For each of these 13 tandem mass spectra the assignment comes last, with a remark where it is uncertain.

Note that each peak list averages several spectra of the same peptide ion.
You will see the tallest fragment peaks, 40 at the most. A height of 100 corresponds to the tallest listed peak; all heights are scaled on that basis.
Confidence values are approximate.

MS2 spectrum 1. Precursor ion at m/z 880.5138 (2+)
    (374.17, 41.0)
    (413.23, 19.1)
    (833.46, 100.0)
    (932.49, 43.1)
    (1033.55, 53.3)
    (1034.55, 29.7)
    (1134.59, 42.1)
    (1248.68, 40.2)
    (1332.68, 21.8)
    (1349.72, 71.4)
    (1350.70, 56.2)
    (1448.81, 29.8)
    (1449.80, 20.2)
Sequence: VLVVTNTTVAPLYLEK
Probability: 0.90
Elemental formula: C82H138N18O24 | Calculated mass: 1759.0131 Da
Interpreted peaks: {"833.46": "y7", "932.49": "y8", "1033.55": "y9", "1134.59": "y10", "1248.68": "y11", "1349.72": "y12", "1448.81": "y13", "1332.68": "y12-NH3", "1034.55": "y9 isotope", "1350.70": "y12 isotope", "1449.80": "y13 isotope"}

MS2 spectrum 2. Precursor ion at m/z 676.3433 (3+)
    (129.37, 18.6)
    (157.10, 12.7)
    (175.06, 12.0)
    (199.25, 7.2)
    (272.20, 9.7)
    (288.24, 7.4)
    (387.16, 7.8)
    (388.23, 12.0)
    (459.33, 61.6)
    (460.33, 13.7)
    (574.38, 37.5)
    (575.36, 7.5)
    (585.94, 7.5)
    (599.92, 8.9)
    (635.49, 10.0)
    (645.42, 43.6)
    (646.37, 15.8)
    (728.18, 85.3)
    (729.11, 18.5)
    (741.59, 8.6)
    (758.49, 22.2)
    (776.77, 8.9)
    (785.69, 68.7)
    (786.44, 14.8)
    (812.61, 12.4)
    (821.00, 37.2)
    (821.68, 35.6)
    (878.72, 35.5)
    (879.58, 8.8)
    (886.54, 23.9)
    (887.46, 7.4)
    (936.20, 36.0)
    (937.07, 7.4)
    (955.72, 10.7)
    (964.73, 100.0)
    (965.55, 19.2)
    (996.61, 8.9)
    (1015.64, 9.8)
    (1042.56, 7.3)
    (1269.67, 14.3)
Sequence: VGDDAN[Deamidated]GRLLEGALADAGGVR
Probability: 0.99
Elemental formula: C83H139N27O32 | Calculated mass: 2026.0079 Da
Interpreted peaks: {"175.06": "y1", "388.23": "y4", "459.33": "y5", "574.38": "y6", "645.42": "y7", "758.49": "y8", "886.54": "y10", "1015.64": "y11", "728.18": "y15++", "785.69": "y16++", "878.72": "y18++", "585.94": "y18+++", "936.20": "y19++", "964.73": "y20++", "272.20": "b3", "387.16": "b4", "786.44": "b8", "599.92": "b12++", "1269.67": "b13", "635.49": "b13++", "955.72": "y20-H2O++", "157.10": "b2 or y1-H2O", "460.33": "y5 isotope", "575.36": "y6 isotope", "646.37": "y7 isotope", "887.46": "y10 isotope"}

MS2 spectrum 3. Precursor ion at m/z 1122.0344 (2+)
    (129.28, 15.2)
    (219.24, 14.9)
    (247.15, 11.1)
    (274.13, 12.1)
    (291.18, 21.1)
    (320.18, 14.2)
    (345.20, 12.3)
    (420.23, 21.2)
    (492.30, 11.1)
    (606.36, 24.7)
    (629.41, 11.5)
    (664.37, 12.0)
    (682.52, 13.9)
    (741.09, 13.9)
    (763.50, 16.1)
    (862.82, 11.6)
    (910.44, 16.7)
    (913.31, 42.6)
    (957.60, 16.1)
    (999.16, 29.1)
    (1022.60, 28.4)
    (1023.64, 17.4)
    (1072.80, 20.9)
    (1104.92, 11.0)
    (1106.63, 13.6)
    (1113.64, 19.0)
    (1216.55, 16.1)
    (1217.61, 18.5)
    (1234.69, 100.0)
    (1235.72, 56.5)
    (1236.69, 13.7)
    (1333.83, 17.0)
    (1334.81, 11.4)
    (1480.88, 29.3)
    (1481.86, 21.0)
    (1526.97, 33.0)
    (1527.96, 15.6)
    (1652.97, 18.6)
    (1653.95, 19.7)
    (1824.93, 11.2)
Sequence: VFGDTAGDFVPDRFLGEEGSK
Probability: 0.99
Elemental formula: C100H147N25O34 | Calculated mass: 2242.0542 Da
Interpreted peaks: {"291.18": "y3", "420.23": "y4", "606.36": "y6", "1022.60": "y9", "1234.69": "y11", "1333.83": "y12", "1480.88": "y13", "741.09": "y13++", "1652.97": "y15", "862.82": "y16++", "1824.93": "y17", "913.31": "y17++", "999.16": "y19++", "1072.80": "y20++", "247.15": "b2", "763.50": "b8", "910.44": "b9", "1106.63": "b11", "129.28": "y1-H2O", "274.13": "y3-NH3", "1216.55": "y11-H2O", "1217.61": "y11-NH3", "219.24": "a2", "492.30": "a5", "1023.64": "y9 isotope", "1235.72": "y11 isotope", "1334.81": "y12 isotope", "1481.86": "y13 isotope", "1653.95": "y15 isotope"}

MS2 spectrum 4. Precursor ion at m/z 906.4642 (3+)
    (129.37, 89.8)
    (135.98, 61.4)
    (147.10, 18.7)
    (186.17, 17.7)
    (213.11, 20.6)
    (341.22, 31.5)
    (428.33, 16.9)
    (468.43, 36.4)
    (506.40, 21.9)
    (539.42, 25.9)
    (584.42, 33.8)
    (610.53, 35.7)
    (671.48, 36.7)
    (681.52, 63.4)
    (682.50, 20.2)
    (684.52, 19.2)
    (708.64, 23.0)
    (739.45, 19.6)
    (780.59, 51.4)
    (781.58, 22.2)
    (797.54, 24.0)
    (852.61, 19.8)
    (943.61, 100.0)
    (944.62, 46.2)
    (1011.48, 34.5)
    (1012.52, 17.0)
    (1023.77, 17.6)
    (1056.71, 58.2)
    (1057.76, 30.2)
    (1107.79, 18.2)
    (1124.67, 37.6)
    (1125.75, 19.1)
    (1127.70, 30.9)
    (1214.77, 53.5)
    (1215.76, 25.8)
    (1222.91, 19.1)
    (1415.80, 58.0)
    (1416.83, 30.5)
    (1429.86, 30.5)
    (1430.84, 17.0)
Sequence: SGKPDVSPNELYSQ[Deamidated]SAIYVAAAHALK
Probability: 0.90
Alternatives: SGKPDVSPN[Deamidated]ELYSQSAIYVAAAHALK (prob. 0.10)
Positional isomers that this scan does not fully resolve.
Elemental formula: C121H189N31O40 | Calculated mass: 2716.3708 Da
Interpreted peaks (top candidate): {"147.10": "y1", "468.43": "y4", "539.42": "y5", "610.53": "y6", "681.52": "y7", "341.22": "y7++", "780.59": "y8", "943.61": "y9", "1056.71": "y10", "1127.70": "y11", "1214.77": "y12", "797.54": "y15++", "584.42": "b6", "671.48": "b7", "1011.48": "b10", "506.40": "b10++", "1124.67": "b11", "739.45": "y21-H2O+++ or y21-NH3+++", "135.98": "Imm-Y", "682.50": "y7 isotope", "781.58": "y8 isotope", "944.62": "y9 isotope", "1012.52": "b10 isotope", "1057.76": "y10 isotope", "1215.76": "y12 isotope"}

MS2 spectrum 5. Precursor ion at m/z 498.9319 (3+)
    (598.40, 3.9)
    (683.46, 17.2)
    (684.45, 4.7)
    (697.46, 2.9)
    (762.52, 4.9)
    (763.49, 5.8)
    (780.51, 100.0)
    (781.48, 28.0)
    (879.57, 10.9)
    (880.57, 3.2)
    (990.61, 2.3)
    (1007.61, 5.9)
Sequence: TWTVQVPAGTAHAR
Probability: 0.90
Elemental formula: C66H103N21O19 | Calculated mass: 1493.7739 Da
Interpreted peaks: {"683.46": "y7", "780.51": "y8", "879.57": "y9", "1007.61": "y10", "762.52": "y8-H2O", "763.49": "y8-NH3", "990.61": "y10-NH3", "598.40": "b5-H2O", "684.45": "y7 isotope", "781.48": "y8 isotope", "880.57": "y9 isotope"}

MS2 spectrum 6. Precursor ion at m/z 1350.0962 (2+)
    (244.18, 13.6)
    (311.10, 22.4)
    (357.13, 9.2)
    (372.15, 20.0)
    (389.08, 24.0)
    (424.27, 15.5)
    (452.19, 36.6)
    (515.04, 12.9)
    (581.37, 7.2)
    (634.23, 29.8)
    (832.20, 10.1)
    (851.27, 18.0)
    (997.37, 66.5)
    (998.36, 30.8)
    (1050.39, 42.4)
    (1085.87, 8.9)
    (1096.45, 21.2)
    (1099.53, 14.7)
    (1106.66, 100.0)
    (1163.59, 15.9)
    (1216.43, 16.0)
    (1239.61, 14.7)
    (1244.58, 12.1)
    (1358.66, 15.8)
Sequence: TTVSVPLDAYM[Oxidation]M[Oxidation]DFVFSESEEGGR
Probability: 0.90
Elemental formula: C116H175N27O43S2 | Calculated mass: 2698.1779 Da
Interpreted peaks: {"634.23": "y6", "997.37": "y9", "1096.45": "y10", "1358.66": "y12", "1106.66": "y19++", "389.08": "b4", "372.15": "b4-NH3", "998.36": "y9 isotope"}

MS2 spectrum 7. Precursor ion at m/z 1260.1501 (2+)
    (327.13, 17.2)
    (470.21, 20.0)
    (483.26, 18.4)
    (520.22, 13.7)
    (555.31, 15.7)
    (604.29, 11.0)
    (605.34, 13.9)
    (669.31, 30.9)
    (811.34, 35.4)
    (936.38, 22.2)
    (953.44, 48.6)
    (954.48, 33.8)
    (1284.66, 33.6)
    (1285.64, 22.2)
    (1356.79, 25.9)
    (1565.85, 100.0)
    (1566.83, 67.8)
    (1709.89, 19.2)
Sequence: VLDFFTSGSPLAAFLAAAAGGADPPR
Probability: 0.90
Elemental formula: C116H175N29O34 | Calculated mass: 2518.2856 Da
Interpreted peaks: {"555.31": "y5", "669.31": "y7", "811.34": "y9", "953.44": "y11", "1284.66": "y14", "1565.85": "y17", "1709.89": "y19", "604.29": "b5-H2O", "605.34": "b5-NH3", "936.38": "b9-H2O or y11-NH3", "1285.64": "y14 isotope"}

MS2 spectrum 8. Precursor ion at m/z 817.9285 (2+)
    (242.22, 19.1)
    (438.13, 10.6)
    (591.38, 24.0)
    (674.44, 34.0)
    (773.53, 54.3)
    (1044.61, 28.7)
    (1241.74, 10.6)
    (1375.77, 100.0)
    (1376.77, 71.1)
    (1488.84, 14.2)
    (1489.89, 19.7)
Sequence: RFNANAVTGIDTDLK
Probability: 0.90
Elemental formula: C70H115N21O24 | Calculated mass: 1633.8424 Da
Interpreted peaks: {"591.38": "y5", "674.44": "b6", "773.53": "b7", "438.13": "b8++", "1044.61": "b10", "1375.77": "b13", "1488.84": "b14", "242.22": "y2-H2O", "1376.77": "b13 isotope"}

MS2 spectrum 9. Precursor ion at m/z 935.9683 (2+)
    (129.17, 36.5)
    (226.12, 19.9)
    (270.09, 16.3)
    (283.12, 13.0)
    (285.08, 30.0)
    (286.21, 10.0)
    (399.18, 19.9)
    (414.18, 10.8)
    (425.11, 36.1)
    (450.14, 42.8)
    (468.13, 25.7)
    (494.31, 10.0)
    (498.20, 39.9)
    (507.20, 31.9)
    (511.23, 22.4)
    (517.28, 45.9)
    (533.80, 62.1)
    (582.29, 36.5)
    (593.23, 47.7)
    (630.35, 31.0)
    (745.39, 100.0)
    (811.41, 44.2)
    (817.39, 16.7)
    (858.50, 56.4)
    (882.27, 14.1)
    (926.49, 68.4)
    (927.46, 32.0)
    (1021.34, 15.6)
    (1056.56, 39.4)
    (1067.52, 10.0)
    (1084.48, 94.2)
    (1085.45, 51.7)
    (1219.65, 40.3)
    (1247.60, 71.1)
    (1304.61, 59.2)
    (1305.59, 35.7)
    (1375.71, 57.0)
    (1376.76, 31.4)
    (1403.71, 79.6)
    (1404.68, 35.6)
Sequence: RLVAAASAADSAYGVQSSF
Probability: 0.99
Elemental formula: C81H127N23O28 | Calculated mass: 1869.9221 Da
Interpreted peaks: {"468.13": "y4", "858.50": "y8", "270.09": "b2", "511.23": "b5", "582.29": "b6", "811.41": "b9", "926.49": "b10", "507.20": "b11++", "1084.48": "b12", "1247.60": "b13", "1304.61": "b14", "1403.71": "b15", "450.14": "y4-H2O", "494.31": "b5-NH3", "1067.52": "b12-NH3", "129.17": "a1", "1085.45": "b12 isotope", "1305.59": "b14 isotope", "1404.68": "b15 isotope"}

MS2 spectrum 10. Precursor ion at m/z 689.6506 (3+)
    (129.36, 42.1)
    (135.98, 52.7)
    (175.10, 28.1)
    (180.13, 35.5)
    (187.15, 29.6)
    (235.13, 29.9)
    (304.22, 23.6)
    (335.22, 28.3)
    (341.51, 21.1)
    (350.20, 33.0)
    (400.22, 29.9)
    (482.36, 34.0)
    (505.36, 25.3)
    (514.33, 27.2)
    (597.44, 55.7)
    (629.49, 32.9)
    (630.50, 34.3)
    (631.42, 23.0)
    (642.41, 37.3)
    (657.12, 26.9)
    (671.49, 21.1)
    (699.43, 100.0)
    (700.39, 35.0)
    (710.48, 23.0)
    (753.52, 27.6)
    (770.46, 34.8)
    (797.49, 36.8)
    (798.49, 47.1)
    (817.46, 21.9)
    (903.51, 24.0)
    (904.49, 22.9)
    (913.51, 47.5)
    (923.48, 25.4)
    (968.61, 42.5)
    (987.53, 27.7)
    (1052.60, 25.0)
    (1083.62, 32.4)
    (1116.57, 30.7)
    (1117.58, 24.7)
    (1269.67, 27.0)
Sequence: RGGENQGVDAN[Deamidated]GNSLDFSTK
Probability: 0.95
Elemental formula: C83H131N27O35 | Calculated mass: 2065.9301 Da
Interpreted peaks: {"335.22": "y3", "482.36": "y4", "597.44": "y5", "710.48": "y6", "797.49": "y7", "968.61": "y9", "1083.62": "y10", "1269.67": "y12", "400.22": "b4", "514.33": "b5", "642.41": "b6", "699.43": "b7", "350.20": "b7++", "798.49": "b8", "913.51": "b9", "770.46": "a8", "700.39": "b7 isotope"}

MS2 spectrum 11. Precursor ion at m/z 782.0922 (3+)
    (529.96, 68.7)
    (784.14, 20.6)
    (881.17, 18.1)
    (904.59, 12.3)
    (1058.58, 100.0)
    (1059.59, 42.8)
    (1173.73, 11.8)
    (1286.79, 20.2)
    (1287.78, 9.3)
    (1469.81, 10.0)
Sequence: TIKIGAPPPPSGGLPGTLNSDQAR
Probability: 0.90
Elemental formula: C102H170N30O33 | Calculated mass: 2343.2547 Da | Source protein: Oxygen-evolving enhancer protein 3-1, chloroplastic (PSBQ1, Q41048) | Residues: 73-96 | Protein's organism: Zea mays
Interpreted peaks: {"904.59": "y8", "1058.58": "y10", "529.96": "y10++", "1469.81": "y15", "784.14": "y16++", "881.17": "y18++", "1173.73": "b13", "1286.79": "b14", "1287.78": "b14 isotope"}

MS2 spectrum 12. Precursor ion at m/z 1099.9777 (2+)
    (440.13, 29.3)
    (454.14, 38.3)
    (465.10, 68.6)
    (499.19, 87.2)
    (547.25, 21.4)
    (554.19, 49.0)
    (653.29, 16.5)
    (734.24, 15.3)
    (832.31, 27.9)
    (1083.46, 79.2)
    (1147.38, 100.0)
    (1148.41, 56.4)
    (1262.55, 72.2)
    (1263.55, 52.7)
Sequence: VAEQAPSSPANPM[Oxidation]AM[Oxidation]GGGSGFGF
Probability: 0.60
Interpreted peaks: {"832.31": "y9", "1147.38": "y12", "499.19": "b5", "1148.41": "y12 isotope"}

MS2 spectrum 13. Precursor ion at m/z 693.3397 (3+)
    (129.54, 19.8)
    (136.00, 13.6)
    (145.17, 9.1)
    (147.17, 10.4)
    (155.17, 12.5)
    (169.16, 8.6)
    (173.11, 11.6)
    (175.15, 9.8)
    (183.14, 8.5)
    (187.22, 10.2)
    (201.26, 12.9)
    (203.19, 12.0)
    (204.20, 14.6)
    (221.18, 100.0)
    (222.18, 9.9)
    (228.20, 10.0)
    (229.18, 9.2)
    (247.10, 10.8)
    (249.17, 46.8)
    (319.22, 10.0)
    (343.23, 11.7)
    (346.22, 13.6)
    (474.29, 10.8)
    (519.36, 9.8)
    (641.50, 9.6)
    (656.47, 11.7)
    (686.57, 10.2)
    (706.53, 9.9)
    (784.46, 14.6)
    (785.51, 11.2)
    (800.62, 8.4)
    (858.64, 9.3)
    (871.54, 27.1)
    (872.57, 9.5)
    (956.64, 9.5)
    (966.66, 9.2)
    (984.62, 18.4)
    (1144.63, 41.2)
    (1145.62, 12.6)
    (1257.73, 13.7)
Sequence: TFVMDLNIC[Carbamidomethyl]LSGAHTVDGK
Probability: 0.99
Elemental formula: C89H144N24O29S2 | Calculated mass: 2076.9972 Da
Interpreted peaks: {"147.17": "y1", "204.20": "y2", "319.22": "y3", "519.36": "y5", "656.47": "y6", "784.46": "y8", "871.54": "y9", "984.62": "y10", "1144.63": "y11", "1257.73": "y12", "686.57": "y13++", "800.62": "y15++", "249.17": "b2", "966.66": "b18++", "187.22": "y2-NH3", "221.18": "a2", "872.57": "y9 isotope", "1145.62": "y11 isotope"}

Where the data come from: This sample is of Zea mays origin. The peptide ions were fragmented by HCD. The fragment scans are low resolution (about ±0.5 m/z).